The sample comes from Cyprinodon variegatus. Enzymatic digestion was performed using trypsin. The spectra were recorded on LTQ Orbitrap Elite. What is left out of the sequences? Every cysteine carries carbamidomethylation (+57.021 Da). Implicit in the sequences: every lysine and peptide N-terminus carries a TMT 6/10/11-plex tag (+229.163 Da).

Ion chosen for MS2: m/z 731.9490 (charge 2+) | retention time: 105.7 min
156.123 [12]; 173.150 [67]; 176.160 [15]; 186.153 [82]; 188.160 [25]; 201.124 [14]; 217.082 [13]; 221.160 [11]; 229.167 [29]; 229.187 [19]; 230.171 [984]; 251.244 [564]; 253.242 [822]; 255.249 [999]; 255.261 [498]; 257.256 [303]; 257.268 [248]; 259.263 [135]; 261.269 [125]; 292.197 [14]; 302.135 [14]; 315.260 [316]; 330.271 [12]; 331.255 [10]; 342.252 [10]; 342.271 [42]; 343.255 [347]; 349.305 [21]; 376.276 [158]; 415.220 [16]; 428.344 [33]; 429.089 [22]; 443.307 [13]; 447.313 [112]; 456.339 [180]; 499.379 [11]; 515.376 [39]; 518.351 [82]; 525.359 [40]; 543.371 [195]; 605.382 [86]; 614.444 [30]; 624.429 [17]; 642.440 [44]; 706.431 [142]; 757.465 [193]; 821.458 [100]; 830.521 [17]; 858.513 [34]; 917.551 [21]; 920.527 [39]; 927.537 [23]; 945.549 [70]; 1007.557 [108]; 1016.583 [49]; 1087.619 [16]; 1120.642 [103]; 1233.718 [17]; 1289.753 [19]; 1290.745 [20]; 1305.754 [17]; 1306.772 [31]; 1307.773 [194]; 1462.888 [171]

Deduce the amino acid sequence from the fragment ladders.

With m/z 731.9490 and charge 2+, the precursor has a neutral mass of 1461.883 Da.

Reading the y ions from the C-terminus, with water plus a proton (19.018) as the start:
y1 376.276: +357.258 = K(+229.16)
y2 447.313: +71.037 = A
y3 518.351: +71.038 = A
y4 605.382: +87.031 = S
y5 706.431: +101.049 = T
y6 821.458: +115.027 = D
y7 920.527: +99.069 = V
y8 1007.557: +87.030 = S
y9 1120.642: +113.085 = L/I
The last y ion falls 342.25 short of MH+, which corresponds to L/I with the terminal +229.16

b series from the N-terminal end, starting value H+ (1.007):
b1 343.255: +342.248 = L/I with the terminal +229.16
b2 456.339: +113.084 = L/I
b3 543.371: +87.032 = S
b4 642.440: +99.069 = V
b5 757.465: +115.025 = D
b6 858.513: +101.048 = T
b7 945.549: +87.036 = S
b8 1016.583: +71.034 = A
b9 1087.619: +71.036 = A
Between the last b ion and the whole peptide (MH+ - H2O): 357.26 = K(+229.16)

The peptide that matches is ILSVDTSAAK, with a calculated mass of 1461.881 Da. The masses do not tell L from I, so that choice is not read from the ladders.

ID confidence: firm
Explained peaks: whole tag at 230.17 | int. SVD at 302.14 | a1 at 315.26 | b1 at 343.26 | y1 at 376.28 | int. LSVD at 415.22 | a2 at 428.34 | y2 at 447.31 | b2 at 456.34 | a3 at 515.38 | y3 at 518.35 | b3-H2O at 525.36 | b3 at 543.37 | y4 at 605.38 | a4 at 614.44 | b4-H2O at 624.43 | b4 at 642.44 | y5 at 706.43 | b5 at 757.47 | y6 at 821.46 | a6 at 830.52 | b6 at 858.51 | a7 at 917.55 | y7 at 920.53 | b7-H2O at 927.54 | b7 at 945.55 | y8 at 1007.56 | b8 at 1016.58 | b9 at 1087.62 | y9 at 1120.64 | p at 1462.89